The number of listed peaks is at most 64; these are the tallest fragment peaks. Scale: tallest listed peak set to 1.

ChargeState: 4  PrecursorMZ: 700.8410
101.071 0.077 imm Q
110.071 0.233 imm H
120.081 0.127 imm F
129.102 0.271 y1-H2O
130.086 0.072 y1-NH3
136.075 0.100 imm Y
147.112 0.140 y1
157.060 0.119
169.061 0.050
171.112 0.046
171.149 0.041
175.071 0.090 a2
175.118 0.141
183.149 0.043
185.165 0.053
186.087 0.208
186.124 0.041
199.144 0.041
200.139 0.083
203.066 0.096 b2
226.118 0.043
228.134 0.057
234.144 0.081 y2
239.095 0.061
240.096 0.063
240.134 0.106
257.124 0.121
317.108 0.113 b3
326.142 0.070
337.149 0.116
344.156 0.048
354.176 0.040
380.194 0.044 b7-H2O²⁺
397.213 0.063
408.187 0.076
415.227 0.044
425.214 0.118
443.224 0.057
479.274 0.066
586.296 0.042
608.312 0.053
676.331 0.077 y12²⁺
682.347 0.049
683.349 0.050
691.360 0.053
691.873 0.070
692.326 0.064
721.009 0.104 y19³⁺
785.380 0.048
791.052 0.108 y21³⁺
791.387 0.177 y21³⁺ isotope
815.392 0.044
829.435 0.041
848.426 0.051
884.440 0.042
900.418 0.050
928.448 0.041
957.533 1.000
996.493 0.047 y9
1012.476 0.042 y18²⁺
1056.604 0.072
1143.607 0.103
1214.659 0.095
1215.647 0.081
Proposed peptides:
1. SDNLPLHENGMQIHAFAGDKQ[Deamidated]VYSK (70%)
2. SDNLPLHEN[Deamidated]GMQIHAFAGDKQVYSK (15%)
Localization is not certain.

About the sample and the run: The proteins were cleaved with trypsin. Recorded on Q Exactive HF.